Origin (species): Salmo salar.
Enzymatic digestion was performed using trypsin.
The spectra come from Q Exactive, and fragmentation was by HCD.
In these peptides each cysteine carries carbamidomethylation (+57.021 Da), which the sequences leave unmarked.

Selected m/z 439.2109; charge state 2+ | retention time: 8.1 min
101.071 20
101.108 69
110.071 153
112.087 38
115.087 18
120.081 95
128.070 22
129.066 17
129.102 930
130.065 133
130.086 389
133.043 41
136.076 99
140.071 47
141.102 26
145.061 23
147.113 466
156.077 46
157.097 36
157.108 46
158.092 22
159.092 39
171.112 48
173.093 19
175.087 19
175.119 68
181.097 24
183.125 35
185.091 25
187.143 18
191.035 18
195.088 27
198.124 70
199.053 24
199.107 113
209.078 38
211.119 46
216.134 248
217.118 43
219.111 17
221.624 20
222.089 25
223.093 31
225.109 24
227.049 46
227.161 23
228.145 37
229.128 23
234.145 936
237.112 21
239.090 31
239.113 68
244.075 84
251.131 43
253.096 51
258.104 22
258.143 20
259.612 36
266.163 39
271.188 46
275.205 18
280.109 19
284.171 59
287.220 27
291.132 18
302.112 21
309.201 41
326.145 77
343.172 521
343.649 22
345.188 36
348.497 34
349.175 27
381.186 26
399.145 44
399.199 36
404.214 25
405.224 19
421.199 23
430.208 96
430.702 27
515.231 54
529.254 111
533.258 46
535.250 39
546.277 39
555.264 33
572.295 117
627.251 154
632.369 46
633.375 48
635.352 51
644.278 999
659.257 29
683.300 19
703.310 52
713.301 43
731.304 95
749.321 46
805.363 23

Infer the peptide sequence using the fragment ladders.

The precursor's neutral mass is 876.407 Da, given m/z 439.2109 and charge 2+.

The y ladder begins at 19.018 (water plus a proton) and is read from the C-terminus:
y1 147.113: +128.095 = K
y2 234.145: +87.032 = S
y3 349.175: +115.030 = D
y4 535.250: +186.075 = W
End of the y ladder to MH+: 342.16 = a gap that may be R + W (this step gives no order)

The b ladder begins at 1.007 (a proton) and is read from the N-terminus:
b2 228.145: +227.138 = a gap that may be A + R, or L/I + N, or Q + V (this step gives no order)
b3 343.172: +115.027 = D
b4 529.254: +186.082 = W
b5 644.278: +115.024 = D
b6 731.304: +87.026 = S
Last b -> MH+ - H2O (whole peptide): 128.10 = K

These singly charged ions give only part of the sequence: {227.138}DWDSK.

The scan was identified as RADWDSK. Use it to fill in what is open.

227.138 Da is RA, whose residues add up to 227.138.
Peptide mass: 876.409 Da (calculated).

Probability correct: 0.99
Explained peaks:
| m/z | ion |
|---|---|
| 101.108 | imm(K) |
| 112.087 | imm(R-NH3) |
| 129.102 | y1-H2O |
| 130.086 | y1-NH3 |
| 147.113 | y1 |
| 159.092 | imm(W) |
| 211.119 | b2-NH3 |
| 216.134 | y2-H2O |
| 217.118 | y2-NH3 |
| 228.145 | b2 |
| 234.145 | y2 |
| 259.612 | y4-NH3++ |
| 302.112 | internal-DW |
| 326.145 | b3-NH3 |
| 343.172 | b3 |
| 349.175 | y3 |
| 430.208 | p-H2O++ |
| 430.702 | p-NH3++ |
| 529.254 | b4 |
| 535.250 | y4 |
| 627.251 | b5-NH3 |
| 644.278 | b5 |
| 703.310 | y6-H2O |
| 713.301 | b6-H2O |
| 731.304 | b6 |